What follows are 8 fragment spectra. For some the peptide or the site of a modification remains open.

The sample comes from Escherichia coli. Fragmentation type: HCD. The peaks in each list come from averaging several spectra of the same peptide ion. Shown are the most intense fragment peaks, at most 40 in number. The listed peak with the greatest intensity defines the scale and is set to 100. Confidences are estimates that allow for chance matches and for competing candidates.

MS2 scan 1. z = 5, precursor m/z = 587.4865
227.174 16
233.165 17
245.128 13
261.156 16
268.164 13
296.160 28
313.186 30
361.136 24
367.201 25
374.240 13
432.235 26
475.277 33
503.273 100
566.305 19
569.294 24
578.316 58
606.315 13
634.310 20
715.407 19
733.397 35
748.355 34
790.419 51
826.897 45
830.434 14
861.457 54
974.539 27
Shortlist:
1. RGAFAMGGMAAFIPSKDEEHN[+0.9840]NQVLNK (prob. 0.80)
2. RGAFAMGGMAAFIPSKDEEHNN[+0.9840]QVLNK (prob. 0.10)
The doubt is over which residue is modified.
Ions assigned (first sequence): 261.16 y2 | 374.24 y3 | 715.41 y6 | 830.43 y7 | 826.90 y14^2+ | 432.24 b4 | 503.27 b5 | 634.31 b6 | 748.36 b8 | 475.28 a5 | 606.32 a6 | 313.19 int PSK

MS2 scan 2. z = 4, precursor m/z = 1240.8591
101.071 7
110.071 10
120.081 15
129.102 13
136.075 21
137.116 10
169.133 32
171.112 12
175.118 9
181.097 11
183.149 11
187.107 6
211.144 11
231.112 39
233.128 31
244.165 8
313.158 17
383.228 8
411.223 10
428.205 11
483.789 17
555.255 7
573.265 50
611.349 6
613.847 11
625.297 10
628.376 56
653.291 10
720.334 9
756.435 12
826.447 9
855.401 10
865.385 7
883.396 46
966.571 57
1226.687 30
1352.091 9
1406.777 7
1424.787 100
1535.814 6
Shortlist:
1. RFMSTAM[+15.9949]FYPCNYGYINHTLSLDGDPVDVLVPTPYPLQPGSVIR (prob. 0.50)
2. RFM[+15.9949]STAMFYPCNYGYINHTLSLDGDPVDVLVPTPYPLQPGSVIR (prob. 0.10)
The doubt is over which residue is modified.
Ions assigned (first sequence): 175.12 y1 | 628.38 y6 | 756.44 y7 | 966.57 y9 | 483.79 y9^2+ | 1226.69 y11 | 613.85 y11^2+ | 1424.79 y13 | 611.35 y6-NH3 | 1406.78 y13-H2O | 183.15 int PL-CO | 187.11 int SV | 211.14 int PL | 411.22 int PVDV | 101.07 imm. Q | 110.07 imm. H | 120.08 imm. F | 136.08 imm. Y

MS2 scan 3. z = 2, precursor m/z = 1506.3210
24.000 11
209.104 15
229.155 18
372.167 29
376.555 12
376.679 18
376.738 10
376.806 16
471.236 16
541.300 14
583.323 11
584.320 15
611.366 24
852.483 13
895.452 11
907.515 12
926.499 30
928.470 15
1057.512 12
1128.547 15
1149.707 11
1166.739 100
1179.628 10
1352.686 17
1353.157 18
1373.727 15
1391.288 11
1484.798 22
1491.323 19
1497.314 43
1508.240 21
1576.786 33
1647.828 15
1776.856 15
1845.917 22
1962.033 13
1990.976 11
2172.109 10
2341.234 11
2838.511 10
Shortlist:
1. SGSPLVIGLGMGENFIASDQLALLPVTRR (prob. 0.60)
Ions assigned: 1166.74 y10 | 907.52 y16^2+ | 1179.63 y22^2+ | 541.30 b6 | 1845.92 b19 | 611.37 y5-NH3 | 1149.71 y10-NH3 | 2341.23 y22-NH3 | 1497.31 precursor-H2O^2+

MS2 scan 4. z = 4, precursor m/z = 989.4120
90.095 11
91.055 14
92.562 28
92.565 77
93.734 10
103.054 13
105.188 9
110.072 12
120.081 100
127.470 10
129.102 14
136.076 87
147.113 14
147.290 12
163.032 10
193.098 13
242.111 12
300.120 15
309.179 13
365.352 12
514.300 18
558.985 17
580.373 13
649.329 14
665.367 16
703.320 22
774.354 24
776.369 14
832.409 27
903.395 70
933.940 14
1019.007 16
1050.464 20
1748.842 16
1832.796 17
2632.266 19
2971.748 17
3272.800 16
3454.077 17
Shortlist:
1. RVDTC[+57.0215]AAEFATDTAYMYSTYEEECEAN[+0.9840]PSTDREK (prob. 0.60)
Ions assigned: 147.11 y1 | 832.41 y7 | 703.32 b6 | 774.35 b7 | 903.40 b8 | 1050.46 b9 | 129.10 y1-H2O | 120.08 b2-NH3^2+ | 300.12 int N[+0.9840]PS | 136.08 imm. Y

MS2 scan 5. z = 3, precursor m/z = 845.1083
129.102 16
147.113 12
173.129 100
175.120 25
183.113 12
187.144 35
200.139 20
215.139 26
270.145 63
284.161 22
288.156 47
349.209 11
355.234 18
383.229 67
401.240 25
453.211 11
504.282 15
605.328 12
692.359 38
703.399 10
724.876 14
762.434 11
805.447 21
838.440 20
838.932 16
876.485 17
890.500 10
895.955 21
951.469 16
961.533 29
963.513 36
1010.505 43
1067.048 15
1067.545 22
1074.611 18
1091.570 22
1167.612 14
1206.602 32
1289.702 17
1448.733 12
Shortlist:
1. SLSLITQN[+0.9840]NINKN[+0.9840]QSALSTSIER (prob. 0.55)
2. SLSLITQNN[+0.9840]INKN[+0.9840]QSALSTSIER (prob. 0.35)
The doubt is over which residue is modified.
Ions assigned (first sequence): 175.12 y1 | 504.28 y4 | 605.33 y5 | 692.36 y6 | 805.45 y7 | 876.49 y8 | 963.51 y9 | 1091.57 y10 | 1206.60 y11 | 1448.73 y13 | 724.88 y13^2+ | 838.44 y15^2+ | 895.96 y16^2+ | 1010.51 y18^2+ | 1067.05 y19^2+ | 288.16 b3 | 401.24 b4 | 951.47 y17-NH3^2+ | 183.11 b2-H2O | 270.15 b3-H2O | 383.23 b4-H2O | 173.13 a2 | 187.14 int IT-CO | 215.14 int IT | 838.93 y15^2+ isotope | 1067.55 y19^2+ isotope

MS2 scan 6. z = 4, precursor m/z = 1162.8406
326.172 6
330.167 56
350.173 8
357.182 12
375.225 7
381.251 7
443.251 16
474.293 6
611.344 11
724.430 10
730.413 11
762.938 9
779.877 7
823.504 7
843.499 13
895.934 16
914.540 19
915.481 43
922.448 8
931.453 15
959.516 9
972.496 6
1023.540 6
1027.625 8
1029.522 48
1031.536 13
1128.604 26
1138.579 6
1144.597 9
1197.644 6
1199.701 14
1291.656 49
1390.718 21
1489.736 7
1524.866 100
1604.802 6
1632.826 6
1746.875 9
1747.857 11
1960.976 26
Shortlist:
1. SLELPAIVGTGSVTSQVKN[+0.9840]DDYLILDAVN[+0.9840]N[+0.9840]QVYVNPTNEVIDK (prob. 0.85)
Modified residues: deamidation on N19, deamidation on N29 and deamidation on N30
Molecular formula: C204H327N49O74
Residues the ladder does not order: S1-E3, P5-A6, V8-Y22, L23-Q31, Y33-V34, P36-E39, I41-K43
Ions assigned: 375.23 y3 | 474.29 y4 | 915.48 y8 | 1029.52 y9 | 1291.66 y11 | 1390.72 y12 | 330.17 b3 | 443.25 b4 | 611.34 b6 | 724.43 b7 | 1138.58 b22^2+ | 381.25 int PAIV

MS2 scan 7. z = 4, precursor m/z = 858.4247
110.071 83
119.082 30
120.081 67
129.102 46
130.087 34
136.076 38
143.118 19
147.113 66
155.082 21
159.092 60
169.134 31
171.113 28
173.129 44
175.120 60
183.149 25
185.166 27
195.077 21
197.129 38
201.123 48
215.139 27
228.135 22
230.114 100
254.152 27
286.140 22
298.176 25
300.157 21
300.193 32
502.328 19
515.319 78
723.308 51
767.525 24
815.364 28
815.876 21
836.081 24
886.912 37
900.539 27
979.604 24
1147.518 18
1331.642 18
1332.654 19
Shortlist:
1. SIVLLHPC[+57.0215]C[+57.0215]HNPTGADLTN[+0.9840]DQWDAVIEILK (prob. 0.60)
Ions assigned: 147.11 y1 | 502.33 y4 | 900.54 y8 | 201.12 b2 | 300.19 b3 | 1331.64 b11 | 886.91 b16^2+ | 129.10 y1-H2O | 130.09 y1-NH3 | 173.13 a2 | 230.11 int TGA | 286.14 int DAV | 300.16 int ADL | 110.07 imm. H | 159.09 imm. W | 1332.65 b11 isotope

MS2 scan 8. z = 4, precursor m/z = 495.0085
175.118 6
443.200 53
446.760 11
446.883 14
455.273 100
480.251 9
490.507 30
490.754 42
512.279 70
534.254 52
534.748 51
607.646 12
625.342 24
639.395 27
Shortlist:
1. RGGGN[+0.9840]ERPQN[+0.9840]NRPAAKPR (prob. 0.80)
2. RGGGN[+0.9840]ERPQNN[+0.9840]RPAAKPR (prob. 0.05)
The doubt is over which residue is modified.
Ions assigned (first sequence): 175.12 y1 | 639.40 y6 | 455.27 y8^2+ | 625.34 y11^2+ | 512.28 y13^3+ | 607.65 y17^3+ | 443.20 b5 | 534.75 b10^2+ | 446.88 b12^3+ | 446.76 y8-NH3^2+ | 490.51 precursor-H2O^4+ | 490.75 precursor-NH3^4+